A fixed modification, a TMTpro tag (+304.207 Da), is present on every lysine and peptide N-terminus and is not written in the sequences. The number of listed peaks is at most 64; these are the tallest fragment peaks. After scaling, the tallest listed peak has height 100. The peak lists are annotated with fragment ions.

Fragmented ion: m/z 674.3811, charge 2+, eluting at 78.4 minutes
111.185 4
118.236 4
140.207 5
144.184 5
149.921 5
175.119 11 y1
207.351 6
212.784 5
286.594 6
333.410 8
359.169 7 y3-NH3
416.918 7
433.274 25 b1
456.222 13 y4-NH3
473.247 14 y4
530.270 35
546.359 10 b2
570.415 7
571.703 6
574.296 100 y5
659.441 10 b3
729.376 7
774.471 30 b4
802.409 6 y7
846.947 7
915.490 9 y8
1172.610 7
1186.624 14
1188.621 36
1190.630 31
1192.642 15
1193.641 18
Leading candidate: QLLDTPNSR
Confidence: 99%
Formula: C51[13C]7H99N15[15N]2O19
Calculated mass: 1346.7479 Da
Precursor mass error: -0.2 ppm
Backbone bonds with an ion: 6 of 8
Source protein: Metabotropic glutamate receptor 7 (Grm7, Q68ED2)
Location: 273-281
Precursor neutral mass: 1346.748 Da
Order taken from the database: P6-S8

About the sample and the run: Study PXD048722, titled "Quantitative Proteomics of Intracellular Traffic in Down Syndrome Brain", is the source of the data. Source species: Mus musculus. Sample conditions: strain: Ts65Dn x B6C3F1 offspring; material: cerebral cortex synaptic fraction; extract: Triton-insoluble synaptic fraction. Digestion of the proteins employed trypsin. Acquired on Orbitrap Fusion.